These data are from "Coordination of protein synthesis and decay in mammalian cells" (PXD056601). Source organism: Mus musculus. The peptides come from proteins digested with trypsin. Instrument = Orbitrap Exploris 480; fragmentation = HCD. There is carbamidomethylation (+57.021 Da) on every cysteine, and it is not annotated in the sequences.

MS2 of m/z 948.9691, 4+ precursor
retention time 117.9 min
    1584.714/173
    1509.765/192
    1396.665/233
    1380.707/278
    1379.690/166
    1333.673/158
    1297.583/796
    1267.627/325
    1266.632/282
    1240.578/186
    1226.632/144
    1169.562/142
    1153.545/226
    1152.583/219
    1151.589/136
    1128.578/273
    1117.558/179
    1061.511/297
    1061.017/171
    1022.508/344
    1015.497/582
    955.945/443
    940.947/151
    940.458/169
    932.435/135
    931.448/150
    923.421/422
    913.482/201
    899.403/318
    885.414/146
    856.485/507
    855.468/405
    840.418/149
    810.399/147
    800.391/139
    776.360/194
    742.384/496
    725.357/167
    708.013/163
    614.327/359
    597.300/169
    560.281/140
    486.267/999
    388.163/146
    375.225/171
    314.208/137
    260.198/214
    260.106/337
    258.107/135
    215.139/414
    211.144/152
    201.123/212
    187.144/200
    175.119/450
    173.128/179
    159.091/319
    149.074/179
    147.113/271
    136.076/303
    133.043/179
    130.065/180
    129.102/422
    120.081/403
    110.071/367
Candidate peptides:
#1 FESVSHLISYHMDNHLPIISAGSELCLQQPVDR	highly likely
Modifications: only the fixed ones
Elemental formula: C166H258N46O52S2
Theoretical neutral mass: 3791.8400 Da
Mass error: +1.9 ppm
Cleavages seen: 13 of 32
Measured neutral mass: 3791.847 Da
Fragment assignments: y_4 = 486.267; y_8 = 1015.497; y_6 = 742.384; y_1 = 175.119; b_16^2 = 955.945; y_7 = 855.468; F immonium = 120.081; H immonium = 110.071; y_5 = 614.327; b_15^2 = 899.403; Y immonium = 136.076; b_18^2 13C = 1061.511; y_9 = 1128.578; b_8 = 913.482; C(cam) immonium = 133.043; b_19^2 = 1117.558; b_18^2 = 1061.017; y_5-17 = 597.300; y_6-17 = 725.357; internal SYH = 388.163; b_7 = 800.391
Further peaks fit a co-eluting peptide: TLVSTVGSMVFSEGEAQR, charge 2, m/z 949.47; its peaks: b_2 = 215.139; b_3 = 314.208; y_5 = 560.281; y_8 = 923.421; y_12 = 1297.583